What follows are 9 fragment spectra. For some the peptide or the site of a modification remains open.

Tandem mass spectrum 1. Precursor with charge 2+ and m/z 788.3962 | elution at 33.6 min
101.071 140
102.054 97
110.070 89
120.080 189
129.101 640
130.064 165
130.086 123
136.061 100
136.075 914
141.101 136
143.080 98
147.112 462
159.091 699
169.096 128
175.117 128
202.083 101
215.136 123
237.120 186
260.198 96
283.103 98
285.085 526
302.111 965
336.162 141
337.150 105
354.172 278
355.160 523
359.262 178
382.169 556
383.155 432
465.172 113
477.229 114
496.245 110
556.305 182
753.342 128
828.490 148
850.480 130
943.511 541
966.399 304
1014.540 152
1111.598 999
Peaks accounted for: 147.112 -> y1 +K, 260.198 -> y2 +L, 359.262 -> y3 +V, 828.490 -> y8, 943.511 -> y9 +N[+0.9840], 1014.540 -> y10 +A, 1111.598 -> y11 +P, 556.305 -> y11^2, 302.111 -> b2 +WD, 465.172 -> b3 +Y, 129.101 -> y1-18, 130.086 -> y1-17, 141.101 -> internal PA-28, 169.096 -> internal PA, 101.071 -> imm Q, 136.075 -> imm Y, 159.091 -> imm W
Peptide candidates:
#1 WDYPAN[+0.9840]GNQAVVLK, probability 0.98
Modified residues: deamidation on N6 | Elemental formula: C72H106N18O22 | Source protein: Phosphatidylserine decarboxylase proenzyme (psd, Q9KV19) | Position in protein: 227-240 | Neutral mass: 1574.778 Da | Order not fixed by the main ion series: W1-D2, G7-V11

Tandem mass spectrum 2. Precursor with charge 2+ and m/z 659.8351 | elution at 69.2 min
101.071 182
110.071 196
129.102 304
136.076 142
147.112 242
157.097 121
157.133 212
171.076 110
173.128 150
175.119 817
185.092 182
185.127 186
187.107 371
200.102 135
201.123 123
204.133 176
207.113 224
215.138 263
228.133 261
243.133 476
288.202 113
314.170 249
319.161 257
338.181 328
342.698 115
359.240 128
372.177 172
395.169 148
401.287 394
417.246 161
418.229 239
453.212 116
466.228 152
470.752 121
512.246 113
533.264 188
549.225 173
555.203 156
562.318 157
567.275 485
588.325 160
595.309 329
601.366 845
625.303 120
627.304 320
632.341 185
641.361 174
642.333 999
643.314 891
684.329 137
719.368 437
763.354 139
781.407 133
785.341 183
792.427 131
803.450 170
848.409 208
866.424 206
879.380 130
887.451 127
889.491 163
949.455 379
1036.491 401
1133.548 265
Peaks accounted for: 175.119 -> y1 +R, 533.264 -> y4 +EQT, 632.341 -> y5 +V, 719.368 -> y6 +S, 848.409 -> y7 +E, 949.455 -> y8 +T, 1036.491 -> y9 +S, 1133.548 -> y10 +P, 567.275 -> y10^2, 185.127 -> b2 +LA, 466.228 -> y8-18^2, 157.133 -> a2, 101.071 -> imm Q
Peptide candidates:
#1 LAPSTESVEQTR selected as M+1, probability 0.99
Modified residues: none | Elemental formula: C54H92N16O22 | Source protein: DNA-binding response regulator (VC_A0532, Q9KM56) | Position in protein: 121-132 | Neutral mass: 1317.656 Da (M+1 peak) | Order not fixed by the main ion series: L1-A2, E9-T11

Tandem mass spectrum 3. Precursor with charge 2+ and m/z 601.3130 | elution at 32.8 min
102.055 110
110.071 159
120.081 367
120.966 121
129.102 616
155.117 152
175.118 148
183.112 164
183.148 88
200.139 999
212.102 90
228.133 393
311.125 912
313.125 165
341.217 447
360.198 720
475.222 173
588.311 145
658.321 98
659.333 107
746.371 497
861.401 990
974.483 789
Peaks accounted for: 175.118 -> y1 +R, 360.198 -> y3 +GQ, 475.222 -> y4 +N[+0.9840], 588.311 -> y5 +L, 746.371 -> y7 +SA, 861.401 -> y8 +D, 974.483 -> y9 +L, 228.133 -> b2 +NL, 341.217 -> b3 +L, 200.139 -> a2
Peptide candidates:
#1 NLLDSALN[+0.9840]GQR, probability 0.99
Modified residues: deamidation on N8 | Elemental formula: C49H84N16O19 | Source protein: Acyl protein synthase/acyl-CoA reductase RfbN (VC_0251, Q9KV99) | Position in protein: 470-480 | Neutral mass: 1200.611 Da | Order not fixed by the main ion series: N1-L2, S5-A6, G9-Q10

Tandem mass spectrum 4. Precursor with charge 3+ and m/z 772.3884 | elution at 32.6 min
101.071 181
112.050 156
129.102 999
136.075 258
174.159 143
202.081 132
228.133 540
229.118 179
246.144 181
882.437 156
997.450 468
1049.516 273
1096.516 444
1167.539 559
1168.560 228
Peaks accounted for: 246.144 -> y2 +QV, 997.450 -> y9, 1096.516 -> y10 +V, 1167.539 -> y11 +A, 1049.516 -> b11, 228.133 -> y2-18, 229.118 -> y2-17, 101.071 -> imm Q
Peptide candidates:
#1 KVSISTTM[+15.9949]GAGVAVDQNTLSAQV plus a sodium ion in place of a proton (+21.982 Da), site not determined, probability 0.40
Neutral mass: 2314.143 Da

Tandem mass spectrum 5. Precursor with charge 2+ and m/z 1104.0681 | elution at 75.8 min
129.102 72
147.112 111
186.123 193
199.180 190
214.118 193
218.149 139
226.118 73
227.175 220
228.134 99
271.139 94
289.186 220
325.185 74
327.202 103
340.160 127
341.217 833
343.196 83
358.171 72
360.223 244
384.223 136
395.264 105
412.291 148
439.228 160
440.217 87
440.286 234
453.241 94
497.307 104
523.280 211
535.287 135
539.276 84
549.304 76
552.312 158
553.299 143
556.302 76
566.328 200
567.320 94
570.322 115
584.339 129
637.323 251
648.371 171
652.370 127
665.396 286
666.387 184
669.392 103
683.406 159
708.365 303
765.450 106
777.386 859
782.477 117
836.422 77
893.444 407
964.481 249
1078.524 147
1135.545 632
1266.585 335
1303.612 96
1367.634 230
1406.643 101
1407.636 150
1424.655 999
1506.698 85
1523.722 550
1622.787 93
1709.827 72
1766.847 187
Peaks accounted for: 147.112 -> y1 +K, 218.149 -> y2 +A, 289.186 -> y3 +A, 360.223 -> y4 +A, 523.280 -> y5 +Y, 637.323 -> y6 +N, 708.365 -> y7 +A, 836.422 -> y8 +Q, 893.444 -> y9 +G, 964.481 -> y10 +A, 1078.524 -> y11 +N, 1135.545 -> y12 +G, 1266.585 -> y13 +M, 1367.634 -> y14 +T, 1424.655 -> y15 +G, 1523.722 -> y16 +V, 1622.787 -> y17 +V, 1709.827 -> y18 +S, 1766.847 -> y19 +G, 227.175 -> b2 +II, 341.217 -> b3 +N, 440.286 -> b4 +V, 497.307 -> b5 +G, 584.339 -> b6 +S, 683.406 -> b7 +V, 782.477 -> b8 +V, 129.102 -> y1-18, 343.196 -> y4-17, 1406.643 -> y15-18, 1407.636 -> y15-17, 1506.698 -> y16-17, 566.328 -> b6-18, 665.396 -> b7-18, 765.450 -> b8-17, 199.180 -> a2, 412.291 -> a4, 186.123 -> internal NV-28, 214.118 -> internal NV, 228.134 -> internal IN, 271.139 -> internal NVG, 327.202 -> internal INV, 358.171 -> internal NVGS, 384.223 -> internal INVG
Peptide candidates:
#1 IINVGSVVGTMGNAGQANYAAAK selected as M+1, probability 0.99
Modified residues: none | Elemental formula: C94H156N28O31S | Source protein: 3-oxoacyl-[acyl-carrier-protein] reductase FabG (fabG, Q9KQH7) | Position in protein: 133-155 | Neutral mass: 2206.122 Da (M+1 peak) | Order not fixed by the main ion series: none

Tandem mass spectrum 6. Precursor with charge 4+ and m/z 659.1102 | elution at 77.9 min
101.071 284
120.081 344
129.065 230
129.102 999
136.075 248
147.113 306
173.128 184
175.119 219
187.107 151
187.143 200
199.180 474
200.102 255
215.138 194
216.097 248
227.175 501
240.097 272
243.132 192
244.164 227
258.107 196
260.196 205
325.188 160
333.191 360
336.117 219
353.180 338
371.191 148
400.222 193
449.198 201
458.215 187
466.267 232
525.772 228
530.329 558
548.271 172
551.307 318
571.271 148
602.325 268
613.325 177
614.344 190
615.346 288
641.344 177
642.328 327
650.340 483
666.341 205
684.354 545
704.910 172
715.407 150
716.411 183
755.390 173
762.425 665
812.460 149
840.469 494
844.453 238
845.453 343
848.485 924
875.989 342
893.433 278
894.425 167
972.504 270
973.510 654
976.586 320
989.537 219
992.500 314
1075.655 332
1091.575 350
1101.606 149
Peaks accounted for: 147.113 -> y1 +K, 260.196 -> y2 +L, 848.485 -> y8, 976.586 -> y9 +K, 1075.655 -> y10 +V, 704.910 -> y13^2 +GYI, 762.425 -> y14^2 +N[+0.9840], 840.469 -> y16^2 +GV, 875.989 -> y17^2 +A, 258.107 -> b2 +EQ, 371.191 -> b3 +I, 684.354 -> b6 +IEA, 755.390 -> b7 +A, 129.102 -> y1-18, 240.097 -> b2-18, 353.180 -> b3-18, 466.267 -> b4-18, 666.341 -> b6-18, 336.117 -> internal N[+0.9840]GY, 449.198 -> internal N[+0.9840]GYI, 101.071 -> imm Q, 120.081 -> imm F, 136.075 -> imm Y
Peptide candidates:
#1 EQIIEAAQAGVN[+0.9840]GYIVKPFTAATLK, probability 0.98
Modified residues: deamidation on N12 | Elemental formula: C120H193N29O37 | Source protein: Chemotaxis protein CheY-3 (VC_2065, Q9KQD5) | Position in protein: 96-120 | Neutral mass: 2632.412 Da | Order not fixed by the main ion series: E1-Q2, I4-A6, G10-V11, G13-I15, P18-T23

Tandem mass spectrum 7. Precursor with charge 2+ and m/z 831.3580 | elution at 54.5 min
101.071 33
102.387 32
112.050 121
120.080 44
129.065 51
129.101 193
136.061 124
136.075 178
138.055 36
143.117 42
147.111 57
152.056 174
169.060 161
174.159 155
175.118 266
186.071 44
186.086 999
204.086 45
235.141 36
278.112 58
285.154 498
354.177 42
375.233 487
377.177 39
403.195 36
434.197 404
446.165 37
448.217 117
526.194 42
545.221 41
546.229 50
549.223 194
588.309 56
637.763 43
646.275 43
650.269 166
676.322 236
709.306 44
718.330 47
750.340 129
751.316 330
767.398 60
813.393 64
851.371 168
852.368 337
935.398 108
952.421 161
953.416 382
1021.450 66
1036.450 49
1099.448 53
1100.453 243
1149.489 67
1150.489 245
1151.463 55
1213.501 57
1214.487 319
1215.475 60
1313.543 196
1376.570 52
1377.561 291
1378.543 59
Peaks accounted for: 175.118 -> y1 +R, 377.177 -> y3 +SD, 434.197 -> y4 +G, 549.223 -> y5 +N[+0.9840], 650.269 -> y6 +T, 751.316 -> y7 +T, 852.368 -> y8 +T, 953.416 -> y9 +T, 1100.453 -> y10 +M[+15.9949], 1214.487 -> y11 +N, 1377.561 -> y12 +Y, 186.086 -> b2 +GQ, 285.154 -> b3 +V, 448.217 -> b4 +Y, 935.398 -> y9-18, 1036.450 -> y10-64, 1150.489 -> y11-64, 169.060 -> b2-17, 278.112 -> internal YN, 526.194 -> internal YNM[+15.9949]T, 101.071 -> imm Q, 136.075 -> imm Y
Peptide candidates:
#1 GQVYNM[+15.9949]TTTTN[+0.9840]GSDR, probability 0.99
Modified residues: oxidation on M6 and deamidation on N11 | Elemental formula: C65H104N20O29S | Source protein: Na(+)-translocating NADH-quinone reductase subunit A (nqrA, Q9KPS1) | Position in protein: 358-372 | Neutral mass: 1660.701 Da | Order not fixed by the main ion series: G1-Q2, S13-D14

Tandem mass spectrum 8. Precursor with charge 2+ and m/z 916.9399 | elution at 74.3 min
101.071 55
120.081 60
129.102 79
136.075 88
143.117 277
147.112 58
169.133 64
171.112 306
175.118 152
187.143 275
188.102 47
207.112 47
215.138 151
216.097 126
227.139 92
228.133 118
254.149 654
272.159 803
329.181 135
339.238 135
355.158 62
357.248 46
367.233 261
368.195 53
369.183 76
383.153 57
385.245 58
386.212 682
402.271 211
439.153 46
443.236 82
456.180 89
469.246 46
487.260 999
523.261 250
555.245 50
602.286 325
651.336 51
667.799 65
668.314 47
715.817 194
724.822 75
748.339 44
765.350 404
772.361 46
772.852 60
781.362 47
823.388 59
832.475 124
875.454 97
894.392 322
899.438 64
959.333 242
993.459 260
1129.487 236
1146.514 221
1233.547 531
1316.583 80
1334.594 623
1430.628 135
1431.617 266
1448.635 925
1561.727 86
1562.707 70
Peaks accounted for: 175.118 -> y1 +R, 386.212 -> y3 +PN, 487.260 -> y4 +T, 602.286 -> y5 +D, 765.350 -> y6 +Y, 894.392 -> y7 +E, 993.459 -> y8 +V, 1146.514 -> y9 +H[+15.9949], 1233.547 -> y10 +S, 1334.594 -> y11 +T, 667.799 -> y11^2, 1448.635 -> y12 +N, 724.822 -> y12^2, 1561.727 -> y13 +I, 781.362 -> y13^2, 171.112 -> b2 +GI, 272.159 -> b3 +T, 385.245 -> b4 +I, 369.183 -> y3-17, 469.246 -> y4-18, 1129.487 -> y9-17, 1316.583 -> y11-18, 1431.617 -> y12-17, 772.361 -> y13-18^2, 254.149 -> b3-18, 367.233 -> b4-18, 823.388 -> b8-17, 1430.628 -> b13-17, 715.817 -> b13-17^2, 143.117 -> a2, 357.248 -> a4, 187.143 -> internal IT-28, 188.102 -> internal NT-28, 215.138 -> internal IT, 216.097 -> internal NT, 228.133 -> internal IN, 329.181 -> internal TIN, 456.180 -> internal NTSH[+15.9949], 136.075 -> imm Y
Peptide candidates:
#1 GITINTSH[+15.9949]VEYDTPNR, probability 0.90
Modified residues: oxidation on H8 | Elemental formula: C77H121N23O29 | Neutral mass: 1831.865 Da | Order not fixed by the main ion series: G1-I2, P14-N15

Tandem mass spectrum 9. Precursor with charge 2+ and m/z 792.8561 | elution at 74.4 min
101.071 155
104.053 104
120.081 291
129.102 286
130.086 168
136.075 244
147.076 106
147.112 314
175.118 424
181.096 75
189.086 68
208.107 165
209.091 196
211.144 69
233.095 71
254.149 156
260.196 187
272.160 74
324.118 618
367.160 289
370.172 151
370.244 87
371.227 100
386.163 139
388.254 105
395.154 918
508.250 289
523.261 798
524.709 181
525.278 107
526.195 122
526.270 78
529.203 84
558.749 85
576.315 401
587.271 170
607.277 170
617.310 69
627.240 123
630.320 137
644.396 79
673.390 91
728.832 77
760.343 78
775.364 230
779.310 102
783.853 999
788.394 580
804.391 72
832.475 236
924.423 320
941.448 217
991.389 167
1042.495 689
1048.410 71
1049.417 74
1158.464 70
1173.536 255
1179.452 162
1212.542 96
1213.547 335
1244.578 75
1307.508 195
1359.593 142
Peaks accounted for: 147.112 -> y1 +K, 260.196 -> y2 +I, 388.254 -> y3 +Q, 576.315 -> y5 +GM, 788.394 -> y7 +PD, 941.448 -> y8 +H[+15.9949], 1042.495 -> y9 +T, 1173.536 -> y10 +M, 587.271 -> y10^2, 1244.578 -> y11 +A, 1359.593 -> y12 +D, 728.832 -> y13^2 +P, 129.102 -> y1-18, 130.086 -> y1-17, 370.244 -> y3-18, 371.227 -> y3-17, 924.423 -> y8-17, 208.107 -> b2-18, 209.091 -> b2-17, 324.118 -> b3-17, 395.154 -> b4-17, 526.195 -> b5-17, 627.240 -> b6-17, 779.310 -> b7-18, 991.389 -> b9-18, 1048.410 -> b10-18, 524.709 -> b10-18^2, 1179.452 -> b11-18, 1307.508 -> b12-18, 101.071 -> a1, 783.853 -> prec-18^2, 233.095 -> internal MT, 529.203 -> internal PDGMQ, 104.053 -> imm M, 1049.417 -> b10-18+i
Peptide candidates:
#1 QPDAMTH[+15.9949]PDGMQIK, probability 0.40
Neutral mass: 1583.698 Da

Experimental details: Taxon: Vibrio cholerae O1 biovar El Tor str. N16961. Experimental condition: material: cell lysate immunoprecipitate; genotype: wild type with SPA-tagged vcdP over-expression plasmid; treatment: anti-FLAG pull-down; medium: LB; time: mid-log phase. The proteins underwent trypsin digestion. Mass spectrometer Q Exactive Plus, fragmentation HCD.